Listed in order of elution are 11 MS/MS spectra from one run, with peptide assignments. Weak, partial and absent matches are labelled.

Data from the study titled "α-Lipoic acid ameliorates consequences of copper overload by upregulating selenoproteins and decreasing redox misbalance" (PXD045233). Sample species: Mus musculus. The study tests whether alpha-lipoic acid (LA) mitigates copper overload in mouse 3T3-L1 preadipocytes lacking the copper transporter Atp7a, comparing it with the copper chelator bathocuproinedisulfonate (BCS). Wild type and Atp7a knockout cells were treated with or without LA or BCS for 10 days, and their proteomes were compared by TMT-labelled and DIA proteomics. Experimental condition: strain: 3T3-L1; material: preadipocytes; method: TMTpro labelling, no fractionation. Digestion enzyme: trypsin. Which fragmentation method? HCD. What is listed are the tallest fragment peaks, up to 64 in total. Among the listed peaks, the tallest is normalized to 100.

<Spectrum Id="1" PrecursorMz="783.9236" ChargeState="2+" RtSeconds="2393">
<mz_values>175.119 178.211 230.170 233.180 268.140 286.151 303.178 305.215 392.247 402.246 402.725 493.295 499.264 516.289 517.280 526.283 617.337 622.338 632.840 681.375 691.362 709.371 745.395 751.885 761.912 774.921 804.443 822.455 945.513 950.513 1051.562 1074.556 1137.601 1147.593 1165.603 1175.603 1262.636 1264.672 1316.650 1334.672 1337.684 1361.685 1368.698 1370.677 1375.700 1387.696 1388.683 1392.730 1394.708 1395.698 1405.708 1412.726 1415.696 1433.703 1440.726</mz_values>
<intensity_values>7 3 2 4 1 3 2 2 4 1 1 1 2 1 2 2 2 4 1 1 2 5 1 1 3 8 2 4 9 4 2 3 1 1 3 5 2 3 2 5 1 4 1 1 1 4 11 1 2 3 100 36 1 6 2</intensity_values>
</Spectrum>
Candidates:
1. (tmtpro)-STESLQTNVQR [0.75]
Interpreted peaks: 175.12 -> y1 | 286.15 -> y2-NH3 | 303.18 -> y2 | 305.22 -> whole tag | 392.25 -> b1 | 402.25 -> y3 | 493.30 -> b2 | 499.26 -> y4-NH3 | 516.29 -> y4 | 617.34 -> y5 | 622.34 -> b3 | 681.38 -> a4 | 691.36 -> b4-H2O | 709.37 -> b4 | 745.40 -> y6 | 774.92 -> p-H2O++ | 804.44 -> b5-H2O | 822.46 -> b5 | 945.51 -> y8 | 950.51 -> b6 | 1051.56 -> b7 | 1074.56 -> y9 | 1137.60 -> a8 | 1147.59 -> b8-H2O | 1165.60 -> b8 | 1175.60 -> y10 | 1264.67 -> b9 | 1375.70 -> b10-NH3 | 1392.73 -> b10

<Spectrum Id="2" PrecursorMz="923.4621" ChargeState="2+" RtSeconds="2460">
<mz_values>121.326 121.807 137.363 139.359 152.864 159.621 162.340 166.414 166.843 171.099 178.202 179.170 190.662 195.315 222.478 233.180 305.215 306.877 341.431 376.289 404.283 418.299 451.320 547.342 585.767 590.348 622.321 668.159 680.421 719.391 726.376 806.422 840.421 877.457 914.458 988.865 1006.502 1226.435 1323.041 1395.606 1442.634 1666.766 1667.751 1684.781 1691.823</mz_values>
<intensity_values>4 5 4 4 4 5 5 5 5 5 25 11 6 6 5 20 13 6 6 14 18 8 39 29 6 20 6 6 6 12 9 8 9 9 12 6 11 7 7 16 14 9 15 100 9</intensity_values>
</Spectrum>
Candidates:
1. (tmtpro)-VADESAENC(cam)DK(tmtpro) [0.99]
Interpreted peaks: 305.22 -> whole tag | 376.29 -> a1 | 404.28 -> b1 | 451.32 -> y1 | 590.35 -> b3 | 719.39 -> b4 | 726.38 -> y3 | 806.42 -> b5 | 840.42 -> y4 | 877.46 -> b6 | 914.46 -> p-H2O++ | 1006.50 -> b7 | 1395.61 -> b10 | 1442.63 -> y10

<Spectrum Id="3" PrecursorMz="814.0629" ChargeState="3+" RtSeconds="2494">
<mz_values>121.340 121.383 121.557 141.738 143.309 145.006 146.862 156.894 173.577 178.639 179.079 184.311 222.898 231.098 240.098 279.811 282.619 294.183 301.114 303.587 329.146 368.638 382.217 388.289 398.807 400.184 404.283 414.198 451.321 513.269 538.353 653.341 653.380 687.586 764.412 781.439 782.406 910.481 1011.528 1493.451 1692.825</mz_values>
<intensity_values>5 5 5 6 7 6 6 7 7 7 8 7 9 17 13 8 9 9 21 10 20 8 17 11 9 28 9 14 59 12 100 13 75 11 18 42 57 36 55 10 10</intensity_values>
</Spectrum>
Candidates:
1. VDNALQSGNSQESVTEQDSK(tmtpro) [0.90]
Interpreted peaks: 231.10 -> int. TE | 301.11 -> int. DNA | 329.15 -> b3 | 382.22 -> y4-H2O++ | 400.18 -> b4 | 414.20 -> int. DNAL | 451.32 -> y1 | 513.27 -> b5 | 538.35 -> y2 | 653.38 -> y3 | 764.41 -> y4-NH3 | 781.44 -> y4 | 910.48 -> y5 | 1011.53 -> y6

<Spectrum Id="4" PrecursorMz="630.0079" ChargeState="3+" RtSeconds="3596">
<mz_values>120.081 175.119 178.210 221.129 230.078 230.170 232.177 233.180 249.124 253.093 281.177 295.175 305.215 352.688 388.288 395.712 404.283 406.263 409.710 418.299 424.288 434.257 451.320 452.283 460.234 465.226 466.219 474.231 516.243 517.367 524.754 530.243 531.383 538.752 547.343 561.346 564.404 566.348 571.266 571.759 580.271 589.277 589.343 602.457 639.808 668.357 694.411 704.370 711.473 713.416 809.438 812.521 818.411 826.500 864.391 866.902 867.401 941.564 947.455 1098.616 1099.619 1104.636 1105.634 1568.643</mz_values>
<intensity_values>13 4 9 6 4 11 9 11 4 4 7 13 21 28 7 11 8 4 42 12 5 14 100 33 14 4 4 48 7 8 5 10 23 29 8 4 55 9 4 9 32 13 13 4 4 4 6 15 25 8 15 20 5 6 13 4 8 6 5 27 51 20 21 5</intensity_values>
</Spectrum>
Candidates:
1. (tmtpro)-FHDNEETFLK(tmtpro) [0.99]
Interpreted peaks: 120.08 -> Imm-F | 221.13 -> int. TF-CO | 230.08 -> int. DN | 249.12 -> int. TF | 253.09 -> int. HD | 295.18 -> b2++ | 305.22 -> whole tag | 352.69 -> b3++ | 409.71 -> b4++ | 424.29 -> a1 | 451.32 -> y1 | 452.28 -> b1 | 465.23 -> b5-H2O++ | 474.23 -> b5++ | 530.24 -> b6-NH3++ | 538.75 -> b6++ | 561.35 -> a2 | 564.40 -> y2 | 580.27 -> b7-H2O++ | 589.28 -> b7++ | 589.34 -> b2 | 704.37 -> b3 | 711.47 -> y3 | 812.52 -> y4 | 818.41 -> b4 | 941.56 -> y5 | 947.46 -> b5

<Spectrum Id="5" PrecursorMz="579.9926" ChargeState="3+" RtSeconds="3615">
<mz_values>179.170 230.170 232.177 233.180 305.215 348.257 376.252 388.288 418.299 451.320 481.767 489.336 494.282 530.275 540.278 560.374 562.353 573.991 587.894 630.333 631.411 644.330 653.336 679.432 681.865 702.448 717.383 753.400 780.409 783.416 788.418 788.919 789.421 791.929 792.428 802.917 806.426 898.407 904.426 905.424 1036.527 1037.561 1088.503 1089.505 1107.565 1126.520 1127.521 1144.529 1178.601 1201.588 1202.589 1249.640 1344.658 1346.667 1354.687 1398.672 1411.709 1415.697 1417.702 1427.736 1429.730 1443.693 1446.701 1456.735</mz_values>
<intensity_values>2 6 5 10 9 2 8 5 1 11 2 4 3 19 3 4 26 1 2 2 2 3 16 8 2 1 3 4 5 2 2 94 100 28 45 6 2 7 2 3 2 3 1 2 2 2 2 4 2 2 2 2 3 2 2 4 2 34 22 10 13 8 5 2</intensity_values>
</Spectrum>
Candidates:
1. (tmtpro)-ALAAAGYDVEK(tmtpro) + a sodium ion in place of a proton (+21.982 Da) (site open) [0.40]
Interpreted peaks: 305.22 -> whole tag | 348.26 -> a1 | 376.25 -> b1 | 451.32 -> y1 | 489.34 -> b2 | 560.37 -> b3 | 573.99 -> p-H2O+++ | 631.41 -> b4 | 681.87 -> y10++ | 702.45 -> b5 | 1036.53 -> y6 | 1037.56 -> b8 | 1107.57 -> y7 | 1178.60 -> y8 | 1249.64 -> y9

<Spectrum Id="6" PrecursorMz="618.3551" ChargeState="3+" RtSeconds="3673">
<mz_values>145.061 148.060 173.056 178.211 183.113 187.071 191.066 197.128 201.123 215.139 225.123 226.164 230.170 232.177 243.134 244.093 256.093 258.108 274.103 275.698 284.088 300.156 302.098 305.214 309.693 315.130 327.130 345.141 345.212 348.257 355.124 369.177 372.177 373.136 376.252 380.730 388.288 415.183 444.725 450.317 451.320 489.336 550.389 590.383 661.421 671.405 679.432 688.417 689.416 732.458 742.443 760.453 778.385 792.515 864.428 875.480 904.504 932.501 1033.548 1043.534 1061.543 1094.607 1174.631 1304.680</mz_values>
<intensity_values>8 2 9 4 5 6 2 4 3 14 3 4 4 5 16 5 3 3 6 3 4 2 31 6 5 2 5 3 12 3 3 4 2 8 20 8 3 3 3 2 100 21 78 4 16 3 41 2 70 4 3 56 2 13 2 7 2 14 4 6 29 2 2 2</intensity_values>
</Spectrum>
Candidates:
1. (tmtpro)-ALEAAN(deam)GELEVK(tmtpro) [0.99]
Interpreted peaks: 145.06 -> int. N(deam)G-CO | 173.06 -> int. N(deam)G | 187.07 -> int. AN(deam) | 215.14 -> int. LE-CO | 225.12 -> int. LE-H2O | 226.16 -> y1++ | 243.13 -> int. LE | 244.09 -> int. AN(deam)G | 258.11 -> int. AAN(deam) | 275.70 -> y2++ | 284.09 -> int. N(deam)GE-H2O | 300.16 -> int. GEL | 302.10 -> int. N(deam)GE | 305.21 -> whole tag | 315.13 -> int. AAN(deam)G | 348.26 -> a1 | 372.18 -> int. ELE | 373.14 -> int. AN(deam)GE | 376.25 -> b1 | 415.18 -> int. N(deam)GEL | 451.32 -> y1 | 489.34 -> b2 | 550.39 -> y2 | 590.38 -> a3 | 661.42 -> y3-H2O | 671.41 -> b4-H2O | 679.43 -> y3 | 689.42 -> b4 | 732.46 -> a5 | 742.44 -> b5-H2O | 760.45 -> b5 | 792.52 -> y4 | 875.48 -> b6 | 904.50 -> a7 | 932.50 -> b7 | 1033.55 -> a8 | 1043.53 -> b8-H2O | 1061.54 -> b8 | 1174.63 -> b9

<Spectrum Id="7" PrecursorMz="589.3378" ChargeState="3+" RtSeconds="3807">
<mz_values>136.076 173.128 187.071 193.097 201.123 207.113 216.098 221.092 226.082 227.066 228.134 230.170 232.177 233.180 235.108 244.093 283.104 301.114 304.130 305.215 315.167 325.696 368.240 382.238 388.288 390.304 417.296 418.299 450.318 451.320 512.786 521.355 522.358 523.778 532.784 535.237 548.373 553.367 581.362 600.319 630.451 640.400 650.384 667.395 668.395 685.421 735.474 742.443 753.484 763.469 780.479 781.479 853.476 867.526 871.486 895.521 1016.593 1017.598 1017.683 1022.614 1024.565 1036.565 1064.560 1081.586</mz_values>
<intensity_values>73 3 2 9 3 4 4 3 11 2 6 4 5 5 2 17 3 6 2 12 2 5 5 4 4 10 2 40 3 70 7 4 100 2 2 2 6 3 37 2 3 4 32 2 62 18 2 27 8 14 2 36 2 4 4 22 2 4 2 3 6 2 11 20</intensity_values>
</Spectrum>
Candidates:
1. (tmtpro)-IYSLNEGYAK(tmtpro) [0.99]
Interpreted peaks: 136.08 -> Imm-Y | 173.13 -> int. SL-CO | 187.07 -> int. EG | 193.10 -> int. GY-CO | 201.12 -> int. SL | 207.11 -> int. YA-CO | 216.10 -> int. NE-CO | 221.09 -> int. GY | 226.08 -> int. NE-H2O | 228.13 -> int. LN | 235.11 -> int. YA | 244.09 -> int. NE | 283.10 -> int. NEG-H2O | 301.11 -> int. NEG | 305.22 -> whole tag | 315.17 -> int. SLN | 390.30 -> a1 | 418.30 -> b1 | 451.32 -> y1 | 522.36 -> y2 | 553.37 -> a2 | 581.36 -> b2 | 640.40 -> a3 | 650.38 -> b3-H2O | 668.40 -> b3 | 685.42 -> y3 | 742.44 -> y4 | 753.48 -> a4 | 763.47 -> b4-H2O | 781.48 -> b4 | 853.48 -> y5-H2O | 867.53 -> a5 | 871.49 -> y5 | 895.52 -> b5 | 1024.57 -> b6 | 1064.56 -> b7-NH3 | 1081.59 -> b7

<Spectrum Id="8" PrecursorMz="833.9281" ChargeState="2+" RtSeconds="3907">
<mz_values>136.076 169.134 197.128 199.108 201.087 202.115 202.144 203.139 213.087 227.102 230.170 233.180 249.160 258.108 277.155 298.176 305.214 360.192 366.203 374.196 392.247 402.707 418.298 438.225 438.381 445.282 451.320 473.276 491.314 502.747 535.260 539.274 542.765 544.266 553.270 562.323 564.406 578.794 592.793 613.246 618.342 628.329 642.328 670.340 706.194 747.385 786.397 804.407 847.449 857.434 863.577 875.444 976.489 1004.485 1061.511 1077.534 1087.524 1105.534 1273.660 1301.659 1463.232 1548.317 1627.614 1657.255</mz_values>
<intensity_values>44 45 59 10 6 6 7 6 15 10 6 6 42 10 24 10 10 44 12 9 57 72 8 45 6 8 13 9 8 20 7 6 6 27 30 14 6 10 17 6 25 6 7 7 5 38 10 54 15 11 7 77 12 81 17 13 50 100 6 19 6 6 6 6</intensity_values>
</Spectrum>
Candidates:
1. (tmtpro)-SPEEGAETPVYLA [0.99]
Interpreted peaks: 136.08 -> Imm-Y | 169.13 -> int. PV-CO | 197.13 -> int. PV | 199.11 -> int. TP | 201.09 -> int. AE | 203.14 -> y2 | 227.10 -> int. PE | 249.16 -> int. YL-CO | 258.11 -> int. EGA | 277.16 -> int. YL | 298.18 -> int. TPV | 305.21 -> whole tag | 360.19 -> int. PVY | 366.20 -> y3 | 392.25 -> b1 | 473.28 -> int. PVYL | 562.32 -> y5 | 613.25 -> int. PEEGAE | 618.34 -> b3 | 747.39 -> b4 | 786.40 -> b5-H2O | 804.41 -> b5 | 847.45 -> a6 | 857.43 -> b6-H2O | 875.44 -> b6 | 976.49 -> a7 | 1004.49 -> b7 | 1077.53 -> a8 | 1087.52 -> b8-H2O | 1105.53 -> b8 | 1273.66 -> a10 | 1301.66 -> b10

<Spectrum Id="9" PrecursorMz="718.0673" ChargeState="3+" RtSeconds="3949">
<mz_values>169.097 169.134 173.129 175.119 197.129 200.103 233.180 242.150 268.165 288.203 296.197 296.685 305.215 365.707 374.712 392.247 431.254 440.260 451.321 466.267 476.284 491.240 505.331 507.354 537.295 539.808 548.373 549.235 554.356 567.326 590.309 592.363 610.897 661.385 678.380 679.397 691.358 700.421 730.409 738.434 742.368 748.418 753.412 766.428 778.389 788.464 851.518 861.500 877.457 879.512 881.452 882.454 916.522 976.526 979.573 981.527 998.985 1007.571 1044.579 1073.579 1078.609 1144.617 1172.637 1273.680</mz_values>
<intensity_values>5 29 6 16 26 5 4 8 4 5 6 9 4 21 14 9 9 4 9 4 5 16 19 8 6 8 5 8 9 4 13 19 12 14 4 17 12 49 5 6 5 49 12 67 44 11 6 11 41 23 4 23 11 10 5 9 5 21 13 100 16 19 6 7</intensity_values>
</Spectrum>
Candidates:
1. (tmtpro)-SLSSSLQAPVVSTVGMQR as its M+1 isotope [0.99]
Interpreted peaks: 169.10 -> int. AP | 169.13 -> int. PV-CO | 175.12 -> y1 | 197.13 -> int. PV | 200.10 -> int. QA | 242.15 -> int. LQ | 268.17 -> int. APV | 296.20 -> int. PVV | 305.22 -> whole tag | 392.25 -> b1 | 491.24 -> y4 | 505.33 -> b2 | 537.30 -> y10++ | 590.31 -> y5 | 592.36 -> b3 | 661.39 -> b4-H2O | 679.40 -> b4 | 691.36 -> y6 | 738.43 -> a5 | 748.42 -> b5-H2O | 766.43 -> b5 | 778.39 -> y7 | 851.52 -> a6 | 861.50 -> b6-H2O | 877.46 -> y8 | 879.51 -> b6 | 976.53 -> y9 | 979.57 -> a7 | 1007.57 -> b7 | 1073.58 -> y10 | 1078.61 -> b8 | 1144.62 -> y11

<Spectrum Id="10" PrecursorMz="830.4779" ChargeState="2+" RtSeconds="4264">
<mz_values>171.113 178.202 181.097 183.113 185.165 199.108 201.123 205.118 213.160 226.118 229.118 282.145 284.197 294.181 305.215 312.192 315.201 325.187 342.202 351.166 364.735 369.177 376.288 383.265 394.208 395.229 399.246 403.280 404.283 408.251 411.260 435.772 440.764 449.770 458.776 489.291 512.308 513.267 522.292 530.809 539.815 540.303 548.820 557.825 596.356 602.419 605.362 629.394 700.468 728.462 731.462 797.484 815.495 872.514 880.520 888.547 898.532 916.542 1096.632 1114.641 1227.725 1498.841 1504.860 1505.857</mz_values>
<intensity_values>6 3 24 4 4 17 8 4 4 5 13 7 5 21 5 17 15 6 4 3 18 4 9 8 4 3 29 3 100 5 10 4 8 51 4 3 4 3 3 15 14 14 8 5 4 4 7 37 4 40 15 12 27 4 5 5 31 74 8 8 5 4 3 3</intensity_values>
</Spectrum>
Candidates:
1. (tmtpro)-VPQVSTPTLVEVS [0.99]
Interpreted peaks: 171.11 -> int. TP-CO | 181.10 -> int. TP-H2O | 185.17 -> int. LV-CO | 199.11 -> int. TP | 201.12 -> int. VE-CO | 205.12 -> y2 | 213.16 -> int. LV | 226.12 -> int. PQ | 229.12 -> int. VE | 294.18 -> int. PTL-H2O | 305.22 -> whole tag | 312.19 -> int. PTL | 325.19 -> int. PQV | 342.20 -> int. LVE | 376.29 -> a1 | 404.28 -> b1 | 411.26 -> int. PTLV | 513.27 -> int. PQVST | 540.30 -> int. PTLVE | 629.39 -> b3 | 700.47 -> a4 | 728.46 -> b4 | 797.48 -> b5-H2O | 815.50 -> b5 | 888.55 -> a6 | 898.53 -> b6-H2O | 916.54 -> b6 | 1096.63 -> b8-H2O | 1114.64 -> b8 | 1227.73 -> b9

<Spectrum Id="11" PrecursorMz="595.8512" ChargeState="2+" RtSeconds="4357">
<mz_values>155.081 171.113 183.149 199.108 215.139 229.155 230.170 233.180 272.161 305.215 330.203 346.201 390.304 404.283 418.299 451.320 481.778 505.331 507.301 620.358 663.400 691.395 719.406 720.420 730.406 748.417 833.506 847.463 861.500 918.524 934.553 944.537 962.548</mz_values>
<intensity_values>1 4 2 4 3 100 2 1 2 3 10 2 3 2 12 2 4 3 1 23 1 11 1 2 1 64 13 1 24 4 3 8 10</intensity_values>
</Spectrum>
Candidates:
1. (tmtpro)-LSDAGITPL [0.99]
Interpreted peaks: 171.11 -> int. GI | 199.11 -> int. TP | 215.14 -> int. IT | 229.16 -> y2 | 272.16 -> int. GIT | 305.22 -> whole tag | 330.20 -> y3 | 390.30 -> a1 | 418.30 -> b1 | 505.33 -> b2 | 620.36 -> b3 | 663.40 -> a4 | 691.40 -> b4 | 720.42 -> a5 | 730.41 -> b5-H2O | 748.42 -> b5 | 833.51 -> a6 | 861.50 -> b6 | 934.55 -> a7 | 944.54 -> b7-H2O | 962.55 -> b7